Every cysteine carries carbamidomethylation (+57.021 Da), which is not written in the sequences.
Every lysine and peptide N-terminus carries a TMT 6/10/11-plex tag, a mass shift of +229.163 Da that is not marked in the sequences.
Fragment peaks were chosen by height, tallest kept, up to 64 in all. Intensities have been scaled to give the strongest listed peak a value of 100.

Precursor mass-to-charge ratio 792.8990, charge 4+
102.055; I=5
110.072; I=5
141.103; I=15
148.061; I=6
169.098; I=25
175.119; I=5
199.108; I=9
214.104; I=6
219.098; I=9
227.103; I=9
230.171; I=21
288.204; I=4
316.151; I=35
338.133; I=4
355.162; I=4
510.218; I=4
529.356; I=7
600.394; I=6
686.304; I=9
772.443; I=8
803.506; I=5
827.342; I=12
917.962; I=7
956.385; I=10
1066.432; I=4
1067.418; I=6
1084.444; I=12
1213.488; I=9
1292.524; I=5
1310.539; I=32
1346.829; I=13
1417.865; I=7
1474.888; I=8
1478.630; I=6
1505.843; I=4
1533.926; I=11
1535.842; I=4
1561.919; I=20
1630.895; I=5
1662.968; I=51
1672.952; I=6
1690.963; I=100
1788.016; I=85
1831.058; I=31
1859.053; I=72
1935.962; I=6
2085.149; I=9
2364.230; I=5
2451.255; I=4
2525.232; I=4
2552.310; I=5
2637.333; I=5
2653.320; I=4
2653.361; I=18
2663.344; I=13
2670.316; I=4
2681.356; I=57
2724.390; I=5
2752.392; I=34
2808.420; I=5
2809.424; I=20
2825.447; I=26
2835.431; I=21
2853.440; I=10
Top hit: SKEGKEAGSEPAPEQESTEATPAE and a sodium ion in place of a proton (+21.982 Da), position not fixed by the fragments (0.90)
From protein: Pre-mRNA 3'-end-processing factor FIP1 (FIP1L1, Q6UN15)
Location: 571-594
Neutral mass: 3167.567 Da
What each peak is: 102.055 = E immonium; 141.103 = internal PA-28; 148.061 = y1; 169.098 = internal PA; 199.108 = internal TP; 219.098 = y2; 227.103 = internal EP; 230.171 = cleaved tag; 316.151 = y3; 355.162 = internal PEQ; 600.394 = b5-18^2+; 803.506 = b3; 956.385 = y9; 1066.432 = y10-18; 1067.418 = y10-17; 1084.444 = y10; 1213.488 = y11; 1292.524 = y12-18; 1310.539 = y12; 1346.829 = b6; 1417.865 = b7; 1474.888 = b8; 1478.630 = y14; 1533.926 = a9; 1561.919 = b9; 1662.968 = a10; 1672.952 = b10-18; 1690.963 = b10; 1788.016 = b11; 1831.058 = a12; 1859.053 = b12; 2085.149 = b14; 2364.230 = b16; 2451.255 = b17; 2552.310 = b18; 2653.361 = a19; 2663.344 = b19-18; 2681.356 = b19; 2724.390 = a20; 2752.392 = b20; 2825.447 = a21; 2835.431 = b21-18; 2853.440 = b21

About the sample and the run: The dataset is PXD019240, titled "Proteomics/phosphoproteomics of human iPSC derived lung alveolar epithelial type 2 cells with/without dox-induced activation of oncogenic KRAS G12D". The sample derives from Homo sapiens. Conditions of this sample: strain: iPSC line with NKX2-1 GFP and SFTPC tdTomato reporters; material: iPSC-derived alveolar epithelial type 2 cells; genotype: doxycycline-inducible KRAS G12D in AAVS1; extract: whole proteome; tmt mix: doxycycline vs vehicle. The protease here was trypsin. These spectra were measured on Q Exactive HF-X. Peaks come from MaxQuant's processed lists, in which most multiply charged fragments are given as 1+.